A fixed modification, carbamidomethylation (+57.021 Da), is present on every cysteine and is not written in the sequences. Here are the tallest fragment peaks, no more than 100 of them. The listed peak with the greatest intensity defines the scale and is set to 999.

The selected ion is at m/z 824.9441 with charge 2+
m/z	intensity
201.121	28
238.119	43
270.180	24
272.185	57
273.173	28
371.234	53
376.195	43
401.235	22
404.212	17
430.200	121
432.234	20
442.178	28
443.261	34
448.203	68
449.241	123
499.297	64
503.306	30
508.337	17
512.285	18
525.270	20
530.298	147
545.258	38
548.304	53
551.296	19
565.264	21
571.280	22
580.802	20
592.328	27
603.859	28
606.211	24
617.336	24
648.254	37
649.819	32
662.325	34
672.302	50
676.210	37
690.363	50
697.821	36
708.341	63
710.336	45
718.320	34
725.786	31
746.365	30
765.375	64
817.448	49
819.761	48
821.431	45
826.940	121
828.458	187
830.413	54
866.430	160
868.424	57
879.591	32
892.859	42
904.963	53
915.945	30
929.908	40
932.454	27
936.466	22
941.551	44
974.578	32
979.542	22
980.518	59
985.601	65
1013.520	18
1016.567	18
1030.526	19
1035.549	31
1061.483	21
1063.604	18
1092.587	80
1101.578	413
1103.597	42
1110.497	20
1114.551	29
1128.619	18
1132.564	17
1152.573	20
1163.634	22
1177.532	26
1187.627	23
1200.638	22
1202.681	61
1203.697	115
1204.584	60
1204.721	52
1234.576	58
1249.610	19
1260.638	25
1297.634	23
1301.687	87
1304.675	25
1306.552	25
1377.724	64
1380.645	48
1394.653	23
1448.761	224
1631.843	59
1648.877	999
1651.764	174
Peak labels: y3 at 371.234 | y4 at 499.297 | y6 at 828.458 | y7 at 941.551 | y8 at 1101.578 | y8++ at 551.296 | y9 at 1200.638 | y10 at 1301.687 | y11 at 1448.761 | b2 at 201.121 | b4 at 449.241 | b5 at 548.304 | b6 at 708.341 | b7 at 821.431 | b8 at 936.466 | b11 at 1377.724 | b5-H2O at 530.298 | b9-H2O at 1132.564 | b10-H2O at 1260.638 | prec at 1648.877
Top hit: SIFTVCLDK[hydroxyisobutyryl]QVPR (90%)
Mods: hydroxyisobutyrylation on K9
Molecular formula: C73H121N19O22S
Theoretical neutral mass: 1647.8654 Da
Organism: Mus musculus
Residues whose order the peaks leave open: S1-I2, P12-R13

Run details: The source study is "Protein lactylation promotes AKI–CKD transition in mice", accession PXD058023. The sample was sourced from Mus musculus. Conditions of this sample: material: kidney. Digestion: trypsin. The spectra were recorded on timsTOF Pro. Where isotope peaks gave a fragment's charge, it was converted to its singly charged m/z.